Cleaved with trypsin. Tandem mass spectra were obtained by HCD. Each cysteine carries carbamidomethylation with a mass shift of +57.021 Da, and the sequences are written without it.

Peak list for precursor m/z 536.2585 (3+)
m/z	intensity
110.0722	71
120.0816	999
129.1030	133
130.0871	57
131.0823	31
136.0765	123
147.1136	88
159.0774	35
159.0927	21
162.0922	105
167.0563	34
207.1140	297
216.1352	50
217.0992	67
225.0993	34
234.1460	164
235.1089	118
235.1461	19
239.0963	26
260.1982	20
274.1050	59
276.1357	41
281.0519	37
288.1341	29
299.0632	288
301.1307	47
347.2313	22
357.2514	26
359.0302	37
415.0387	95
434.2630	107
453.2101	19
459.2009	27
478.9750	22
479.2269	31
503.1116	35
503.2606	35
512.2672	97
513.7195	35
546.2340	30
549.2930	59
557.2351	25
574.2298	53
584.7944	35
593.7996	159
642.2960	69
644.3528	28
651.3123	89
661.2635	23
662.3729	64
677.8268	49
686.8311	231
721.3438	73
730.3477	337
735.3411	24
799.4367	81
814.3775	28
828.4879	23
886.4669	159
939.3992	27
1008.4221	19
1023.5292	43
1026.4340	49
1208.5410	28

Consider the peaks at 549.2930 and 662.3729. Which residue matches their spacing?
Between the peaks lies a gap of 113.0799, matching leucine or isoleucine (L/I), for which the residue mass is 113.0841.

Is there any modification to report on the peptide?
No, there is none to report.

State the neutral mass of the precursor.
With 1.00728 as the proton mass, (m/z − 1.00728) × 3 = 1605.754 Da.

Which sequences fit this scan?
#1 FSADYHSHLDSLSK (0.99)

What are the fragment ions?
120.0816 is imm. F, 730.3477 is y13++, 207.1140 is a2+, 686.8311 is y12++, 234.1460 is y2+, 593.7996 is y10++, 886.4669 is y8+, 129.1030 is y1-H2O+, 136.0765 is imm. Y, 235.1089 is b2+, 434.2630 is y4+, 512.2672 is y9++, 651.3123 is y11++, 147.1136 is y1+, 799.4367 is y7+, 721.3438 is y13-H2O++, 110.0722 is imm. H, 217.0992 is b2-H2O+, 662.3729 is y6+, 549.2930 is y5+, 274.1050 is int(SAD), 130.0871 is y1-NH3+, 216.1352 is y2-H2O+, 677.8268 is y12-H2O++, 301.1307 is int(YH), 1023.5292 is y9+, 159.0774 is int(SA), 584.7944 is y10-H2O++, 503.2606 is y9-H2O++, 225.0993 is int(HS), 131.0823 is int(SA-CO), 288.1341 is b3-H2O+, 347.2313 is y3+, 453.2101 is int(SHLD)

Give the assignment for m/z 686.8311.
Peak at m/z 686.8311, assigned y12++: the last 12 residues (ADYHSHLDSLSK), charge 2+.